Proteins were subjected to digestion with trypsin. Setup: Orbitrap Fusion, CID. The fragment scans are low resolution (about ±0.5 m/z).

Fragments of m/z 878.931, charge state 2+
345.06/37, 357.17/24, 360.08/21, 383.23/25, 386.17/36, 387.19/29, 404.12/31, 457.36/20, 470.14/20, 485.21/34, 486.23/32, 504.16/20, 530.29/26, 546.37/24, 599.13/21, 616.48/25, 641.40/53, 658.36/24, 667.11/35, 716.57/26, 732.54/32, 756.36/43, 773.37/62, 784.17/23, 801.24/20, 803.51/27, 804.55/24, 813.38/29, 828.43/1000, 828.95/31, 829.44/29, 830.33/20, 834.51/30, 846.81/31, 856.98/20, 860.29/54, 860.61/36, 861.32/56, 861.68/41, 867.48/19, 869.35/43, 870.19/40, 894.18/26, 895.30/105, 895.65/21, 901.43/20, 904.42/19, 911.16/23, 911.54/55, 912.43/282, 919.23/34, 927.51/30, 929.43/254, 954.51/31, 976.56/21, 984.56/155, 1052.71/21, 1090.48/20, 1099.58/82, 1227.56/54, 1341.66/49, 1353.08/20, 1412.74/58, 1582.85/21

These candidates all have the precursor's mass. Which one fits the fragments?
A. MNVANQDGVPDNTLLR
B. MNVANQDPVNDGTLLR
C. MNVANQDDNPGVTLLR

Answer: A
Count of matched b and y ions: 17 for A, 13 for B and 13 for C.

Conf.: 99%
Assignments: 616.48 y5, 828.43 y7, 927.51 y8, 984.56 y9, 1099.58 y10, 1341.66 y12, 1412.74 y13, 345.06 b3, 530.29 b5, 658.36 b6, 773.37 b7, 830.33 b8, 929.43 b9, 1582.85 b15, 383.23 y3-H2O, 641.40 b6-NH3, 911.54 b9-H2O, 912.43 b9-NH3, 901.43 a9